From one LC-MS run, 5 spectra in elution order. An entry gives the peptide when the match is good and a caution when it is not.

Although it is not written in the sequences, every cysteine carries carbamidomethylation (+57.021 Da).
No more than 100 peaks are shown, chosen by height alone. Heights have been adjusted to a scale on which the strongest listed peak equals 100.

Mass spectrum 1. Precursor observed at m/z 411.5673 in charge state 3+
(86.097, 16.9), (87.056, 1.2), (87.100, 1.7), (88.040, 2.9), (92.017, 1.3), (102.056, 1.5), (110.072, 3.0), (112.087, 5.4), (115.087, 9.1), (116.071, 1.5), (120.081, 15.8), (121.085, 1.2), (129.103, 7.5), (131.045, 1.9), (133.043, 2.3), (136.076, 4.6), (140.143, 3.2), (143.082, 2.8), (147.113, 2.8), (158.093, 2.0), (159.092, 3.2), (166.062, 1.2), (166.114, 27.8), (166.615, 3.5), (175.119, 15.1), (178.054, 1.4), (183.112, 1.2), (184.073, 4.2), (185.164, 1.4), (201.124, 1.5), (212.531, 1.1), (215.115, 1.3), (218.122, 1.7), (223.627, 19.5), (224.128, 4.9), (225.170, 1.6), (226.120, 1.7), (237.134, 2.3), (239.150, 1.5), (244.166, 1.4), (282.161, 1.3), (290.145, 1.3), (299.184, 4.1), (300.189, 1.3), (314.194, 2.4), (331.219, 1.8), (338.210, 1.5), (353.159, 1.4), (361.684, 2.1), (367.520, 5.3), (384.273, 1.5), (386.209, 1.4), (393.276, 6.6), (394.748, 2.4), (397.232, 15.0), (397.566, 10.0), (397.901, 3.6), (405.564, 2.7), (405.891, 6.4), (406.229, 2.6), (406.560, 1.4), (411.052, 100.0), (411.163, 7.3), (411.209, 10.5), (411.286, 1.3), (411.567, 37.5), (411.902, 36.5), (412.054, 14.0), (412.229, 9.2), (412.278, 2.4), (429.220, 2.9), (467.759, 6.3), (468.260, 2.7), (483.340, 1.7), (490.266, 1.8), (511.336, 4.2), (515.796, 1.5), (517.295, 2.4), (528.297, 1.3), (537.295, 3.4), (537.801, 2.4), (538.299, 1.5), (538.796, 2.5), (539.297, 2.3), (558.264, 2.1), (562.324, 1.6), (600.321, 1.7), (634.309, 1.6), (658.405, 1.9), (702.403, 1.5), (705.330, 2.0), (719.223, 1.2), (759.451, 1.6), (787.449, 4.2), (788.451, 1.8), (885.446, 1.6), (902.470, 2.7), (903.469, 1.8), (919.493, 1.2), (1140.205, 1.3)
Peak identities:
y1 +R	175.119
y2 +R	331.219
y2^2	166.114
y3^2 +D	223.627
y5^2 +FE	361.684
y7^2 +LV	467.759
b1 +(carb)-V	143.082
b2 +R	299.184
b4 +LV	511.336
b5 +F	658.405
b6 +E	787.449
b7 +D	902.470
y1-NH3	158.093
y2-NH3	314.194
y3-NH3	429.220
y3-NH3^2	215.115
y4-NH3	558.264
y5-NH3	705.330
y8-NH3^2	537.295
b7-NH3	885.446
a1	115.087
a3	384.273
a4	483.340
a6	759.451
p-H2O^3	405.564
p-NH3^3	405.891
p^3	411.567
imm. L/I	86.097
imm. D	88.040
imm. E	102.056
imm. R-NH3	112.087
imm. F	120.081
imm. L/I isotope	87.100
imm. F isotope	121.085
y2^2 isotope	166.615
y3^2 isotope	224.128
b2 isotope	300.189
p-NH3^3 isotope	406.229
p-NH3^3 2nd isotope	406.560
p^3 isotope	411.902
y7^2 isotope	468.260
y8-NH3^2 isotope	537.801
y8-NH3^2 2nd isotope	538.299
b6 isotope	788.451
b7 isotope	903.469
Suggested sequence: (carb)-VRLVFEDRR
Posterior probability: 35%
Could also be: none
Measured neutral mass: 1231.680 Da

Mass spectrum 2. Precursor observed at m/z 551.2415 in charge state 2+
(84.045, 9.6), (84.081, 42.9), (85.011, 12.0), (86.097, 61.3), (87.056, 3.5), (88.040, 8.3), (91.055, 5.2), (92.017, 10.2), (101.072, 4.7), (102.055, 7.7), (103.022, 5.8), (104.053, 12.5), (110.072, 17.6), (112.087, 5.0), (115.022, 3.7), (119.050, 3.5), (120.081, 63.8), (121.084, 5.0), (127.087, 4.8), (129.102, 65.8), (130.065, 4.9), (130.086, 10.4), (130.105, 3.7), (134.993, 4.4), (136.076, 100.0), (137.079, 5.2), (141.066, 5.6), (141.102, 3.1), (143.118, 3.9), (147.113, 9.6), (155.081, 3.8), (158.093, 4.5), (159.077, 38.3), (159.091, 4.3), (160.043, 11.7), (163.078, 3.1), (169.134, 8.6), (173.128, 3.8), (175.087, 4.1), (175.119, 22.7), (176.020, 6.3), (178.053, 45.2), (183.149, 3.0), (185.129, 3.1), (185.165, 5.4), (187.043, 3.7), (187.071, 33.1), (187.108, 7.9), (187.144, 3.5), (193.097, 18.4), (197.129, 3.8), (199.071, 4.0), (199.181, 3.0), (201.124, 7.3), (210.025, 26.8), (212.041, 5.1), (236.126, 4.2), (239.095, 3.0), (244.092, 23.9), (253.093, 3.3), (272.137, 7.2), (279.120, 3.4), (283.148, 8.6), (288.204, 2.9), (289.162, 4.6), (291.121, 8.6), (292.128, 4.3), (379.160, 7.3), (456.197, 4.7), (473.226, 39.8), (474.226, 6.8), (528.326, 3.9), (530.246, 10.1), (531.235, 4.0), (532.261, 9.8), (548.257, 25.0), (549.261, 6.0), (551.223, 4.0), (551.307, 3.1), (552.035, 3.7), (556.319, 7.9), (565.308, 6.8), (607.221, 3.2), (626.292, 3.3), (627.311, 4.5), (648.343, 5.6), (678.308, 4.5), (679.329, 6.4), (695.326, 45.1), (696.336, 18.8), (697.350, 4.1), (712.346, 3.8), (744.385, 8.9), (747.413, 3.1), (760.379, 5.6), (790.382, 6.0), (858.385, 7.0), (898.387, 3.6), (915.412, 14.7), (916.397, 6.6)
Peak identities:
y1 +R	175.119
y2 +N	289.162
y4 +GW(ox)	548.257
y5 +F	695.326
y6 +Y	858.385
y7 +G	915.412
b2 +DA	187.071
b3 +G	244.092
y1-NH3	158.093
y2-NH3	272.137
y3-H2O	473.226
y4-H2O	530.246
y4-NH3	531.235
y7-NH3	898.387
a1	88.040
a2	159.077
int(AGY)	292.128
imm. N	87.056
imm. R-NH3	112.087
imm. F	120.081
imm. Y	136.076
imm. W	159.091
imm. F isotope	121.084
imm. Y isotope	137.079
y3-H2O isotope	474.226
y4 isotope	549.261
Suggested sequence: DAGYFGW(ox)NR
Posterior probability: 75%
Could also be: none
Measured neutral mass: 1100.468 Da

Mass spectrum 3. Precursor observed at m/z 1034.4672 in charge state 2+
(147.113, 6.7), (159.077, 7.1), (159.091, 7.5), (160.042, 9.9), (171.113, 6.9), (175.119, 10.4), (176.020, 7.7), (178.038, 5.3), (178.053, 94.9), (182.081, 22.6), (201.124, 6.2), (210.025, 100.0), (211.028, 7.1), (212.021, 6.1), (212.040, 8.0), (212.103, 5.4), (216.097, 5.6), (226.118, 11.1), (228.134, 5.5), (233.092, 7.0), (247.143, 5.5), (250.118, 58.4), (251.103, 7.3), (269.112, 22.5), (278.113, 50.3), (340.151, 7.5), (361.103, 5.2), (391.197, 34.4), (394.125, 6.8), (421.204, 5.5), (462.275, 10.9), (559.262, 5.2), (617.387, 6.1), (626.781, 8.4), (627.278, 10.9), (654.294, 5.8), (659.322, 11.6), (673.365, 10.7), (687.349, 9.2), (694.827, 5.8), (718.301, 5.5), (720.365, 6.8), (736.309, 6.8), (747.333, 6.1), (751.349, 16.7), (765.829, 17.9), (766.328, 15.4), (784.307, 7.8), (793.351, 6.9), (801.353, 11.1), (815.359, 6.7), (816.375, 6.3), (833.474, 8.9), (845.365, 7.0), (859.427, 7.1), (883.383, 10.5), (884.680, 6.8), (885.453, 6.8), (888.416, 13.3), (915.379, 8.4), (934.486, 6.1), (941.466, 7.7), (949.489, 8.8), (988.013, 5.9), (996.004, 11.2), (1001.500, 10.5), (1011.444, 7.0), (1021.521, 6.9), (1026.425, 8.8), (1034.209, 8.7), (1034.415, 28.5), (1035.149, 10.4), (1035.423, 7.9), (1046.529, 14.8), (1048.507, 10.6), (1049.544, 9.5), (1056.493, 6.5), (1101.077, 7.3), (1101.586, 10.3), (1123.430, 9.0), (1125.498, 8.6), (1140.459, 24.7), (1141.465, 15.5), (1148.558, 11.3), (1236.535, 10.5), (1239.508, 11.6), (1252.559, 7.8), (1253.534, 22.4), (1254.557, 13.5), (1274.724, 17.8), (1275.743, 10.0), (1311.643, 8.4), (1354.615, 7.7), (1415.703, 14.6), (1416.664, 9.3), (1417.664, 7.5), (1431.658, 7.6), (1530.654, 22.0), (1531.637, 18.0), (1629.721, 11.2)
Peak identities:
y1 +Y	182.081
y2 +S	269.112
y3 +A	340.151
y7	816.375
b2 +NY	278.113
b3 +I	391.197
b7	747.333
b11	1252.559
b11^2	626.781
b13 +YD	1530.654
b13^2	765.829
b14 +V	1629.721
b14^2	815.359
y2-H2O	251.103
y4-H2O	421.204
y12-H2O	1431.658
a2	250.118
int(DYD)	394.125
b11^2 isotope	627.278
b13^2 isotope	766.328
Suggested sequence: NYINGGQFDKDYDVVASY
Posterior probability: 99%
Could also be: none
Precursor mass error: -1.1 ppm
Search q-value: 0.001
Measured neutral mass: 2066.920 Da
Residues whose order the peaks leave open: N1-Y2, N4-Q7, F8-D11, Y12-D13

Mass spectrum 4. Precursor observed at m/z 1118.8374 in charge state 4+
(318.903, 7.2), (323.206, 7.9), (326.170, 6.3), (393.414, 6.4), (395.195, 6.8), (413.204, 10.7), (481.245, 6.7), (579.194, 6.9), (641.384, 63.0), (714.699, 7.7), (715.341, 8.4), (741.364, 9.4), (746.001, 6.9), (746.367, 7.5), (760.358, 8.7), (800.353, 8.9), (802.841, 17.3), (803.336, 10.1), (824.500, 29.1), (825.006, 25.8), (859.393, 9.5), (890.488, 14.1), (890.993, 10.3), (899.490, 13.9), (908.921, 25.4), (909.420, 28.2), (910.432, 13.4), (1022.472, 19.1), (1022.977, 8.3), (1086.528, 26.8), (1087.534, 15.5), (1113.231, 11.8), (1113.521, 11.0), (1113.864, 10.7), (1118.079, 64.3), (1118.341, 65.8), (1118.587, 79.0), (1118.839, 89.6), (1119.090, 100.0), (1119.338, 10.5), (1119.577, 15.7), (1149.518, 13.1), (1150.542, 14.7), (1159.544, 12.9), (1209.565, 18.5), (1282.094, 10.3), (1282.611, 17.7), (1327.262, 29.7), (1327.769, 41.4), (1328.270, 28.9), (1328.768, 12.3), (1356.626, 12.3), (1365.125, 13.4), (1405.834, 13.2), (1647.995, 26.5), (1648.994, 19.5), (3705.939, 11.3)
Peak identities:
y15	1647.995
y15^2	824.500
y24^2	1327.262
b6	741.364
b9 +GCK	1086.528
b10^3 +P	395.195
b14^2	859.393
b15^2 +V	908.921
b13-NH3^2	800.353
b20-H2O^2	1149.518
int(PPK)	323.206
int(VPE)	326.170
int(PEVS)	413.204
y15^2 isotope	825.006
b15^2 isotope	909.420
b9 isotope	1087.534
y24^2 isotope	1327.769
y24^2 2nd isotope	1328.270
y24^2 3rd isotope	1328.768
y15 isotope	1648.994
Suggested sequence: IVPRDCGCKPCICTVPEVSSVFIFPPKPKDVLTITLTPK as its M+3 isotope
Posterior probability: 60%
Could also be: none
Measured neutral mass: 4471.320 Da (M+3 peak)

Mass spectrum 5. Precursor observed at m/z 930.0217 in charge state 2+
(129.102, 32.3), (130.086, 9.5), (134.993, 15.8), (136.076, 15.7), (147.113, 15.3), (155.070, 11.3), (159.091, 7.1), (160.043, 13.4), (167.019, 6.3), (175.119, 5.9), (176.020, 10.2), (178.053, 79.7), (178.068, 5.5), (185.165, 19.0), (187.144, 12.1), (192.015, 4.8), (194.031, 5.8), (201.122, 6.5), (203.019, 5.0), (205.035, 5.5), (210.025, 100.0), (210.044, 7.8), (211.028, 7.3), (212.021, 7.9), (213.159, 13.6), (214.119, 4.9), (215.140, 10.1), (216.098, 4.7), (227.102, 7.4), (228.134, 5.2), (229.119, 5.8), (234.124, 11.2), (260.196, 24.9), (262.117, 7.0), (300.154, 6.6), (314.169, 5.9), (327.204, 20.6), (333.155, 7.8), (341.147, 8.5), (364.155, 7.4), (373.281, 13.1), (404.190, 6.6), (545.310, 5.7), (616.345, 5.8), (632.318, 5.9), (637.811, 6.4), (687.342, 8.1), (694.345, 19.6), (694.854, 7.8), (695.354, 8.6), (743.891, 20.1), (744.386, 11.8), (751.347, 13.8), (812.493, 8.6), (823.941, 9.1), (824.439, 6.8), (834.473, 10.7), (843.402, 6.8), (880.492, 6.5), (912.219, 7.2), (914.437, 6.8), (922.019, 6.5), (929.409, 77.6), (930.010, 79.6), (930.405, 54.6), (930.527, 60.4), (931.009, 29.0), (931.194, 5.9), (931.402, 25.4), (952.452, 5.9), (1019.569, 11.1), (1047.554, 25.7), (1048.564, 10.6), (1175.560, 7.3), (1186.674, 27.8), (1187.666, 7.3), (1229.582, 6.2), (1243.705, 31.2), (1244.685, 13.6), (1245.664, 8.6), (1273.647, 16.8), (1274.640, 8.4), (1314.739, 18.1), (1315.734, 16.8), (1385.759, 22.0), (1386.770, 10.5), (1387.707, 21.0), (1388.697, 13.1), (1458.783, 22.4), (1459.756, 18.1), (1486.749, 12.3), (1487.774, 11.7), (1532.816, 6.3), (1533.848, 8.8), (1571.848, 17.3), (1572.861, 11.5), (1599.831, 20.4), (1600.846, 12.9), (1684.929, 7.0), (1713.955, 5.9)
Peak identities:
y1 +K	147.113
y2 +L	260.196
y3 +L	373.281
y7	834.473
y11	1186.674
y12 +G	1243.705
y13 +A	1314.739
y14 +A	1385.759
y15 +F	1532.816
y16^2 +N	823.941
y17^2 +I	880.492
b2 +VI	213.159
b3 +N	327.204
b5 +FA	545.310
b6 +A	616.345
b13	1273.647
b14 +N	1387.707
b15 +V	1486.749
b16 +L	1599.831
y1-H2O	129.102
y1-NH3	130.086
a2	185.165
a13	1245.664
a16	1571.848
int(NFA)	333.155
int(NFAA)	404.190
y16^2 isotope	824.439
b13 isotope	1274.640
y13 isotope	1315.734
y14 isotope	1386.770
a16 isotope	1572.861
b16 isotope	1600.846
Suggested sequence: VINFAAGPAALPENVLLK and a sodium ion in place of a proton (+21.982 Da), position not fixed by the fragments
Posterior probability: 90%
Could also be: none
Measured neutral mass: 1858.029 Da

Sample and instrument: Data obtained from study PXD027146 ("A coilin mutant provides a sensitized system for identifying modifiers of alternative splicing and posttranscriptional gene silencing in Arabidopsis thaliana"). Species of origin: Arabidopsis thaliana. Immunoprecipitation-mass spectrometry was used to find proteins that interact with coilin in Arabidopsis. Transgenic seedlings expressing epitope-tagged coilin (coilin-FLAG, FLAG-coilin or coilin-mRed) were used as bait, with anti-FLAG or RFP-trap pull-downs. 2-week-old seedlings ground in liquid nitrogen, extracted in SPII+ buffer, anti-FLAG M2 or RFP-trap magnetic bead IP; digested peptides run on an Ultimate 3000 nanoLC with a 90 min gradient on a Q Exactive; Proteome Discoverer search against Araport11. The sample: strain: Col-0; material: seedlings; time: 2 weeks old. The enzyme used for digestion was trypsin. Acquisition: HCD on Q Exactive.